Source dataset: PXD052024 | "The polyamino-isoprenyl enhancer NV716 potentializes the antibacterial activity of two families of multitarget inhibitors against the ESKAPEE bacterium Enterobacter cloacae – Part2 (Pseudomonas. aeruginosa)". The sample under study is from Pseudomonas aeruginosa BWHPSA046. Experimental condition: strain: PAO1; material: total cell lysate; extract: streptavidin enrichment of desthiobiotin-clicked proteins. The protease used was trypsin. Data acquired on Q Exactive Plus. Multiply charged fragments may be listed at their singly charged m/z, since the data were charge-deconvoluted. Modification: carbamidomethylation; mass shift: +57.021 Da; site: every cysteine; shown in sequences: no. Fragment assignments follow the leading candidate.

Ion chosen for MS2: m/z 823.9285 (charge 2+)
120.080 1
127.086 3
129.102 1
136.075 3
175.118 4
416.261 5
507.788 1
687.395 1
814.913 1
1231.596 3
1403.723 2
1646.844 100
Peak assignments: 175.118 is y_1+ +R, 416.261 is y_4+ +GIA, 687.395 is y_6+ +RD, 507.788 is y_9++ +VLD, 1403.723 is y_12+ +PYE, 1231.596 is b_11+, 814.913 is prec-H2O++, 1646.844 is prec+, 136.075 is Imm-Y
Likeliest peptide: SGVPYEVLDRDGIAR - 0.90
Mods: none
Formula: C71H115N21O24
Theoretical neutral mass: 1645.8424 Da
Error: +0.0 ppm
Bonds covered: 5 of 14
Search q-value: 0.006
Protein match: D-amino acid dehydrogenase 1 (dadA1, Q9HTQ0)
Order not shown by the fragments: S1-V3, P4-E6, V7-D9, R10-D11, G12-A14